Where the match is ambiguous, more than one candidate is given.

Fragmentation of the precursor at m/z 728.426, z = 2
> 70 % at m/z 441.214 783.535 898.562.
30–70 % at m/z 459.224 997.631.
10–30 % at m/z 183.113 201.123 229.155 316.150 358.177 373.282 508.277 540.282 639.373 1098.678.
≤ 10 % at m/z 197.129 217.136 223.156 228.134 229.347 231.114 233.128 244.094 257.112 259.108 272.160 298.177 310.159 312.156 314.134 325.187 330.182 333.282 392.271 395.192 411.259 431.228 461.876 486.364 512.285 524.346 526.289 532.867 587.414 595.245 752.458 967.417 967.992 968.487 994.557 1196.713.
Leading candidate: (pyro)-EFVTVDPVTIIIK
Estimated probability: 0.75
Neutral mass: 1454.837 Da
Annotation:
- internal VT-H2O, 183.11
- internal PV, 197.13
- internal VT, 201.12
- a2, 231.11
- b2, 259.11
- internal PVT, 298.18
- internal VDP, 312.16
- internal TVD, 316.15
- a3, 330.18
- b3, 358.18
- y3, 373.28
- y7++, 392.27
- internal PVTI, 411.26
- a4, 431.23
- b4-H2O, 441.21
- b4, 459.22
- y4, 486.36
- internal PVTII, 524.35
- b5-H2O, 540.28
- y5, 587.41
- y7, 783.54
- y8, 898.56
- y9, 997.63
- y10, 1098.68

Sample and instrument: Organism(s): Saccharomyces cerevisiae. The peptides result from digestion with trypsin. The instrument was Orbitrap Fusion Lumos. Fragment m/z values are singly charged equivalents where a charge could be assigned, and as recorded otherwise.